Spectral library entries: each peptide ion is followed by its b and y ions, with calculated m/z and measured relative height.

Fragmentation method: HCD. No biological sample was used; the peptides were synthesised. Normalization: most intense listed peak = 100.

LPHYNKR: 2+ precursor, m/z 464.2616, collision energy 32
1. 175.119; 14 (y1)
2. 211.144; 6 (b2)
3. 348.203; 4 (b3)
4. 359.193; 100 (y5++)
5. 407.720; 68 (y6++)
6. 417.257; 8 (y3)
7. 580.320; 40 (y4)
8. 717.379; 33 (y5)
9. 814.432; 8 (y6)

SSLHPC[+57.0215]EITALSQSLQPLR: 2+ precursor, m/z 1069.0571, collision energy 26
1. 175.119; 3 (y1)
2. 288.155; 3 (b3)
3. 385.256; 20 (y3)
4. 425.214; 100 (b4)
5. 513.314; 8 (y4)
6. 811.340; 8 (b7)
7. 856.954; 24 (y15++)
8. 924.424; 14 (b8)
9. 925.483; 39 (y16++)
10. 928.521; 16 (y8)
11. 982.025; 8 (y17++)
12. 1096.509; 4 (b10)
13. 1112.642; 7 (y10)
14. 1209.593; 9 (b11)
15. 1213.690; 16 (y11)
16. 1326.774; 10 (y12)
17. 1455.817; 3 (y13)
18. 1712.900; 32 (y15)

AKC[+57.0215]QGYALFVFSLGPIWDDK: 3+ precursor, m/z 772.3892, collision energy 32
1. 147.113; 4 (y1)
2. 200.139; 4 (b2)
3. 262.140; 13 (y2)
4. 360.170; 1 (b3)
5. 377.167; 14 (y3)
6. 387.195; 7 (y6++)
7. 390.179; 1 (b7++)
8. 415.706; 1 (y7++)
9. 446.721; 5 (b8++)
10. 472.248; 2 (y8++)
11. 488.229; 2 (b4)
12. 520.255; 9 (b9++)
13. 563.246; 37 (y4)
14. 569.789; 5 (b10++)
15. 589.298; 1 (y10++)
16. 643.324; 1 (b11++)
17. 676.330; 3 (y5)
18. 686.840; 1 (b12++)
19. 708.313; 6 (b6)
20. 773.383; 65 (y6)
21. 779.350; 10 (b7)
22. 830.404; 100 (y7)
23. 892.435; 24 (b8)
24. 943.488; 22 (y8)
25. 1030.520; 31 (y9)
26. 1039.503; 25 (b9)
27. 1058.514; 2 (y18++)
28. 1138.571; 14 (b10)
29. 1177.589; 26 (y10)
30. 1276.657; 5 (y11)
31. 1285.640; 1 (b11)
32. 1372.672; 1 (b12)
33. 1423.726; 2 (y12)

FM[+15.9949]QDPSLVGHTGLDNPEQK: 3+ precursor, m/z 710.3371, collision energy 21
1. 147.113; 6 (y1)
2. 275.171; 6 (y2)
3. 295.111; 59 (b2)
4. 423.170; 11 (b3)
5. 501.267; 5 (y4)
6. 538.197; 30 (b4)
7. 564.761; 7 (b10++)
8. 569.778; 5 (y10++)
9. 598.289; 18 (y11++)
10. 615.310; 16 (y5)
11. 643.795; 1 (b12++)
12. 647.823; 8 (y12++)
13. 700.337; 3 (b13++)
14. 730.337; 4 (y6)
15. 747.881; 4 (y14++)
16. 757.851; 9 (b14++)
17. 796.407; 77 (y15++)
18. 814.872; 4 (b15++)
19. 835.365; 3 (b7)
20. 843.421; 2 (y7)
21. 853.921; 36 (y16++)
22. 900.442; 9 (y8)
23. 917.950; 100 (y17++)
24. 927.920; 5 (b17++)
25. 934.434; 5 (b8)
26. 991.455; 5 (b9)
27. 991.468; 5 (y18++)
28. 991.949; 4 (b18++)
29. 1001.490; 7 (y9)

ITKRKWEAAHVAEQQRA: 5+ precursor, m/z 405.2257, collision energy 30
1. 215.139; 3 (b2)
2. 246.156; 26 (y2)
3. 374.215; 35 (y3)
4. 407.900; 27 (b10+++)
5. 440.923; 8 (b11+++)
6. 464.602; 6 (b12+++)
7. 469.744; 19 (y8++)
8. 502.273; 6 (y4)
9. 507.298; 4 (b8++)
10. 507.616; 7 (b13+++)
11. 542.817; 20 (b9++)
12. 603.327; 6 (y15+++)
13. 611.346; 100 (b10++)
14. 631.316; 4 (y5)
15. 660.880; 8 (b11++)
16. 696.399; 5 (b12++)
17. 760.920; 3 (b13++)
18. 1084.626; 3 (b9)

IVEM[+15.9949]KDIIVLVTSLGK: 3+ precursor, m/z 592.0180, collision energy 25
1. 204.134; 6 (y2)
2. 213.160; 29 (b2)
3. 253.153; 1 (y5++)
4. 302.687; 1 (y6++)
5. 317.218; 5 (y3)
6. 342.202; 1 (b3)
7. 359.229; 8 (y7++)
8. 366.683; 1 (b6++)
9. 404.250; 12 (y4)
10. 408.763; 12 (y8++)
11. 423.225; 12 (b7++)
12. 465.305; 3 (y9++)
13. 479.768; 27 (b8++)
14. 489.238; 3 (b4)
15. 505.298; 49 (y5)
16. 529.302; 41 (b9++)
17. 585.844; 20 (b10++)
18. 604.366; 100 (y6)
19. 617.333; 3 (b5)
20. 635.378; 5 (b11++)
21. 685.902; 1 (b12++)
22. 716.926; 4 (y13++)
23. 717.451; 92 (y7)
24. 732.360; 7 (b6)
25. 781.447; 37 (y14++)
26. 816.519; 71 (y8)
27. 830.981; 11 (y15++)
28. 845.444; 62 (b7)
29. 929.603; 8 (y9)
30. 958.528; 52 (b8)
31. 1057.596; 29 (b9)
32. 1170.680; 5 (b10)

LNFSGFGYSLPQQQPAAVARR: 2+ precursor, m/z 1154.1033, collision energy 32
1. 175.119; 100 (y1)
2. 228.134; 31 (b2)
3. 501.326; 13 (y4)
4. 519.256; 12 (b5)
5. 572.363; 8 (y5)
6. 611.344; 60 (y11++)
7. 666.325; 21 (b6)
8. 667.886; 39 (y12++)
9. 711.402; 27 (y13++)
10. 740.453; 31 (y7)
11. 792.934; 21 (y14++)
12. 821.445; 32 (y15++)
13. 886.409; 15 (b8)
14. 894.979; 19 (y16++)
15. 923.490; 38 (y17++)
16. 967.006; 44 (y18++)
17. 973.441; 14 (b9)
18. 1040.540; 64 (y19++)
19. 1086.526; 20 (b10)
20. 1097.561; 44 (y20++)
21. 1221.681; 69 (y11)
22. 1334.765; 11 (y12)
23. 1421.797; 12 (y13)
24. 1641.882; 9 (y15)

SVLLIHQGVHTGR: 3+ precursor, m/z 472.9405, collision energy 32
1. 175.119; 7 (y1)
2. 187.108; 41 (b2)
3. 232.140; 5 (y2)
4. 235.627; 5 (y4++)
5. 300.192; 17 (b3)
6. 313.672; 1 (y6++)
7. 333.188; 9 (y3)
8. 377.701; 5 (y7++)
9. 413.276; 3 (b4)
10. 446.231; 100 (y8++)
11. 470.247; 17 (y4)
12. 502.773; 46 (y9++)
13. 559.315; 29 (y10++)
14. 569.315; 3 (y5)
15. 615.857; 56 (y11++)
16. 626.337; 46 (y6)
17. 754.395; 55 (y7)
18. 891.454; 25 (y8)
19. 1004.538; 7 (y9)

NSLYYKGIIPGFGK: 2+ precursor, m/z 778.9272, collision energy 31
1. 147.113; 5 (y1)
2. 202.082; 15 (b2)
3. 204.134; 15 (y2)
4. 315.166; 34 (b3)
5. 351.203; 8 (y3)
6. 408.224; 7 (y4)
7. 458.784; 2 (y9++)
8. 478.230; 13 (b4)
9. 505.277; 100 (y5)
10. 540.316; 2 (y10++)
11. 618.361; 12 (y6)
12. 621.848; 6 (y11++)
13. 641.293; 4 (b5)
14. 678.390; 7 (y12++)
15. 721.906; 4 (y13++)
16. 731.445; 2 (y7)
17. 788.466; 22 (y8)
18. 826.409; 5 (b7)
19. 916.561; 13 (y9)
20. 939.493; 10 (b8)
21. 1052.578; 11 (b9)
22. 1079.625; 13 (y10)
23. 1149.630; 1 (b10)
24. 1206.652; 2 (b11)
25. 1242.688; 10 (y11)
26. 1353.720; 2 (b12)
27. 1355.772; 1 (y12)
28. 1410.742; 1 (b13)

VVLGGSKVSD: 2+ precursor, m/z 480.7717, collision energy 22
1. 134.045; 5 (y1)
2. 199.144; 91 (b2)
3. 221.077; 10 (y2)
4. 312.228; 15 (b3)
5. 320.145; 1 (y3)
6. 321.203; 1 (b7++)
7. 369.250; 3 (b4)
8. 370.737; 1 (b8++)
9. 381.703; 44 (y8++)
10. 414.253; 4 (b9++)
11. 426.271; 1 (b5)
12. 431.237; 6 (y9++)
13. 448.240; 1 (y4)
14. 513.303; 1 (b6)
15. 535.272; 2 (y5)
16. 592.294; 10 (y6)
17. 641.398; 2 (b7)
18. 649.315; 45 (y7)
19. 740.466; 7 (b8)
20. 762.399; 100 (y8)
21. 827.499; 3 (b9)
22. 861.468; 8 (y9)

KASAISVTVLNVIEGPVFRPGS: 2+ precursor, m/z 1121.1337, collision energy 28
1. 358.208; 15 (b4)
2. 416.225; 17 (y4)
3. 471.293; 57 (b5)
4. 558.325; 23 (b6)
5. 563.294; 16 (y5)
6. 657.393; 68 (b7)
7. 758.441; 32 (b8)
8. 759.415; 28 (y7)
9. 816.436; 100 (y8)
10. 857.509; 51 (b9)
11. 945.479; 46 (y9)
12. 970.593; 50 (b10)
13. 991.575; 47 (b19++)
14. 1058.563; 58 (y10)
15. 1084.636; 19 (b11)
16. 1157.631; 29 (y11)
17. 1183.704; 26 (b12)
18. 1271.674; 44 (y12)
19. 1296.789; 20 (b13)
20. 1384.758; 40 (y13)
21. 1425.831; 17 (b14)
22. 1483.827; 11 (y14)
23. 1584.874; 15 (y15)

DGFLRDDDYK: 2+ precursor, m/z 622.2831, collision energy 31
1. 147.113; 26 (y1)
2. 173.056; 1 (b2)
3. 310.176; 59 (y2)
4. 320.124; 6 (b3)
5. 425.203; 5 (y3)
6. 433.208; 1 (b4)
7. 462.725; 1 (y7++)
8. 467.699; 1 (b8++)
9. 536.259; 1 (y8++)
10. 540.230; 3 (y4)
11. 564.770; 21 (y9++)
12. 589.309; 4 (b5)
13. 655.257; 1 (y5)
14. 704.336; 8 (b6)
15. 811.358; 2 (y6)
16. 819.363; 33 (b7)
17. 924.442; 2 (y7)
18. 934.390; 100 (b8)
19. 1097.453; 12 (b9)

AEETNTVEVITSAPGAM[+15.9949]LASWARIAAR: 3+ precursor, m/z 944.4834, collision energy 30
1. 175.119; 17 (y1)
2. 201.087; 26 (b2)
3. 330.130; 11 (b3)
4. 431.177; 6 (b4)
5. 646.268; 10 (b6)
6. 695.375; 3 (y13++)
7. 743.901; 34 (y14++)
8. 745.336; 5 (b7)
9. 779.420; 20 (y15++)
10. 822.936; 35 (y16++)
11. 873.459; 70 (y17++)
12. 930.001; 80 (y18++)
13. 979.536; 55 (y19++)
14. 1044.057; 100 (y20++)
15. 1093.591; 44 (y21++)
16. 1144.115; 24 (y22++)
17. 1201.136; 19 (y23++)
18. 1251.660; 12 (y24++)
19. 1316.182; 5 (y25++)